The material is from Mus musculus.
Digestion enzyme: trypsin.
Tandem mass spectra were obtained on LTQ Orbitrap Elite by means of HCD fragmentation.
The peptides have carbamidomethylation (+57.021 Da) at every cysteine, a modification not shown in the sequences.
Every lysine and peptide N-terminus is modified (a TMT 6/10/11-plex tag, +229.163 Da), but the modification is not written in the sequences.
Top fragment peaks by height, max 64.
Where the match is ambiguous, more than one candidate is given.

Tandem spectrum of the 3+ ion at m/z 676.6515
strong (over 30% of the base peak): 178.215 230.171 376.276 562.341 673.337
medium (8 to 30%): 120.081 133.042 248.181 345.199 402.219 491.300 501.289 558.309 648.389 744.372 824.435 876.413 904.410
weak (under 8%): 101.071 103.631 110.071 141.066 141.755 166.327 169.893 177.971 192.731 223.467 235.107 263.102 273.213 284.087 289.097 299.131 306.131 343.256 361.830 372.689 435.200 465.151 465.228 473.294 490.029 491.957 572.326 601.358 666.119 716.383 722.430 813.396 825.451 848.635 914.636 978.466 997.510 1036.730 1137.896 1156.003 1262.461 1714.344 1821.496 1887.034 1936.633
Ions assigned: 376.276 -> y1 +K, 491.300 -> y2 +D, 562.341 -> y3 +A, 824.435 -> y5 +FD, 345.199 -> b1 +D, 402.219 -> b2 +G, 501.289 -> b3 +V, 558.309 -> b4 +G, 673.337 -> b5 +D, 744.372 -> b6 +A, 904.410 -> b7 +C, 978.466 -> y7-H2O, 473.294 -> a3, 716.383 -> a6, 876.413 -> a7, 235.107 -> DF-CO internal, 263.102 -> DF internal, 289.097 -> CQ internal, 101.071 -> immonium Q, 120.081 -> immonium F, 133.042 -> immonium C(cam), 230.171 -> whole tag
Call: DGVGDACQGDFDADK, 99%
Formula: C78[13C]8H132N20[15N]2O32S
Explained intensity: 63%
Bonds covered: 11 of 14
Measured neutral mass: 2026.933 Da